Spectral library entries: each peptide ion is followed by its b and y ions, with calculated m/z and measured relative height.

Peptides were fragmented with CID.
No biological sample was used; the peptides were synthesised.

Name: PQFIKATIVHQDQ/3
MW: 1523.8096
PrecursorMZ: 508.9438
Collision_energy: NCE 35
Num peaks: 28
147.076 4 y(1)+
226.119 24 b(2)+
262.103 6 y(2)+
343.205 10 b(6)++
370.190 4 y(6)++
373.187 20 b(3)+
390.162 10 y(3)+
393.729 10 b(7)++
420.714 4 y(7)++
450.271 10 b(8)++
456.233 20 y(8)++
486.271 34 b(4)+
499.805 30 b(9)++
520.280 8 y(9)++
527.221 10 y(4)+
568.335 30 b(10)++
576.822 18 y(10)++
614.366 14 b(5)+
626.289 26 y(5)+
632.364 42 b(11)++
650.356 96 y(11)++
685.403 50 b(6)+
689.878 100 b(12)++
714.386 14 y(12)++
739.373 10 y(6)+
786.451 2 b(7)+
840.421 6 y(7)+
911.458 8 y(8)+

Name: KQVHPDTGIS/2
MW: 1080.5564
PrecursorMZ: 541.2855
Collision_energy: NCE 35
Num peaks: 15
356.229 3 b(3)+
377.203 1 y(4)+
403.711 1 b(7)++
432.222 12 b(8)++
488.764 100 b(9)++
492.230 2 y(5)+
493.288 34 b(4)+
589.283 25 y(6)+
590.341 7 b(5)+
705.368 7 b(6)+
726.342 6 y(7)+
825.410 2 y(8)+
863.437 5 b(8)+
953.469 3 y(9)+
976.521 2 b(9)+

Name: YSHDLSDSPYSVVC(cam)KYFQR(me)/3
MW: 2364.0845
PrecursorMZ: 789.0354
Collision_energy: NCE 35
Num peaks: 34
352.156 6 b(6)++
388.162 6 b(3)+
458.229 6 y(6)++
464.262 9 y(3)+
503.188 6 b(4)+
507.763 6 y(7)++
557.297 6 y(8)++
583.243 41 b(10)++
600.813 24 y(9)++
616.273 21 b(5)+
626.759 3 b(11)++
627.325 21 y(4)+
676.294 12 b(12)++
682.345 6 y(10)++
703.305 15 b(6)+
730.871 18 y(11)++
755.420 9 y(5)+
774.387 79 y(12)++
818.332 12 b(7)+
831.901 21 y(13)++
869.891 9 b(15)++
875.417 85 y(14)++
905.364 6 b(8)+
915.451 24 y(6)+
931.959 68 y(15)++
989.472 100 y(16)++
1014.519 12 y(7)+
1024.957 3 b(17)++
1058.002 9 y(17)++
1088.986 26 b(18)++
1101.518 3 y(18)++
1113.587 3 y(8)+
1200.619 6 y(9)+
1450.649 6 b(13)+

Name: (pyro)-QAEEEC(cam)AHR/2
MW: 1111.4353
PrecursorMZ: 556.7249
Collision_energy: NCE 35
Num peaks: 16
175.119 21 y(1)+
183.076 6 b(2)+
272.126 3 y(4)++
312.119 69 b(3)+
336.648 8 y(5)++
383.215 52 y(3)+
401.169 31 y(6)++
441.162 17 b(4)+
465.690 14 y(7)++
501.209 1 y(8)++
543.246 100 y(4)+
570.204 16 b(5)+
672.288 73 y(5)+
730.235 3 b(6)+
801.272 21 b(7)+
938.331 33 b(8)+

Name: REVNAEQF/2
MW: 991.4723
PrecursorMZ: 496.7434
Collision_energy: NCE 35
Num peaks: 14
166.086 26 y(1)+
285.653 5 b(5)++
286.151 4 b(2)+
294.145 25 y(2)+
350.175 47 b(6)++
385.219 13 b(3)+
414.204 54 b(7)++
423.187 13 y(3)+
499.262 1 b(4)+
570.299 32 b(5)+
608.267 6 y(5)+
699.342 74 b(6)+
707.336 3 y(6)+
827.401 100 b(7)+

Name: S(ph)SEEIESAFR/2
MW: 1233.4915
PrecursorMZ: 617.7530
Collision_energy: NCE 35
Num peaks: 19
175.119 3 y(1)+
255.038 6 b(2)+
305.153 3 y(5)++
322.187 20 y(2)+
384.080 10 b(3)+
393.224 15 y(3)+
426.217 5 y(7)++
480.257 30 y(4)+
513.123 21 b(4)+
534.254 5 y(9)++
609.299 100 y(5)+
626.207 6 b(5)+
722.383 22 y(6)+
755.250 10 b(6)+
842.282 3 b(7)+
851.426 19 y(7)+
913.319 5 b(8)+
980.468 4 y(8)+
1060.387 5 b(9)+